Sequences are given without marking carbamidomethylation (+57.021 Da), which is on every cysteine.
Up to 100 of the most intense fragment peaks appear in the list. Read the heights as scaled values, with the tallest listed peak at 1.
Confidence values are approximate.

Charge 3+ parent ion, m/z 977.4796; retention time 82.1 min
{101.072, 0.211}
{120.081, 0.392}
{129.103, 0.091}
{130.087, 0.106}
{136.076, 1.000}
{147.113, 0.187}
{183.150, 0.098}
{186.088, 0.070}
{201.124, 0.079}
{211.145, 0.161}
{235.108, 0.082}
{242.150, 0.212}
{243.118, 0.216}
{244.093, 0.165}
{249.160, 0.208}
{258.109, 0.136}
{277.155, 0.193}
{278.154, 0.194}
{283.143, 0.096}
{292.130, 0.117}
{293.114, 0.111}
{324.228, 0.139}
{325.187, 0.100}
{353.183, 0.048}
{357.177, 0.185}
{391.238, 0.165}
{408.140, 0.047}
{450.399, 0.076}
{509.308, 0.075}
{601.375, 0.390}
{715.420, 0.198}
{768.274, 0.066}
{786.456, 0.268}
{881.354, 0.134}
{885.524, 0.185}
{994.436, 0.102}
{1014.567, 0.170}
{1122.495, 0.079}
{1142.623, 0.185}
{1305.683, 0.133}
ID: IYEDSDSALQLQDFYQEVANPLLMK
Confidence in the match: 99%
Mods: none
Formula: C131H200N30O44S
Error: +3.9 ppm
Intensity explained: 91%
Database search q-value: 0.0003
Protein: Inter-alpha-trypsin inhibitor heavy chain 4 (ITIH4, A0A3Q2H3F6)
Protein positions: 516-540
Neutral mass: 2929.417 Da
Stretches of unproven order: I1-Y2, E3-A8, L11-F14, P21-L22
Annotated peaks: imm(Y) at 136.076 | imm(F) at 120.081 | y5 at 601.375 | y7 at 786.456 | internal LQ at 242.150 | imm(Q) at 101.072 | a2 at 249.160 | y6 at 715.420 | y2 at 278.154 | b2 at 277.155 | y1 at 147.113 | y8 at 885.524 | internal LQD at 357.177 | y10 at 1142.623 | y9 at 1014.567 | internal QD at 244.093 | y3 at 391.238 | internal PL at 211.145 | internal PLL at 324.228 | internal QE at 258.109 | b8 at 881.354 | y11 at 1305.683 | internal YQ at 292.130 | internal YE at 293.114 | y1-NH3 at 130.087 | b9 at 994.436 | internal NPL at 325.187 | internal PL-CO at 183.150 | internal ANP at 283.143 | y1-H2O at 129.103 | b10 at 1122.495 | internal AN at 186.088 | internal YED at 408.140

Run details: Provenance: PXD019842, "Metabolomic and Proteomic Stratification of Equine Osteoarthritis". The sample analysed here came from Equus caballus. Protein cleavage by trypsin. The mass spectrometer used for acquisition was Q Exactive.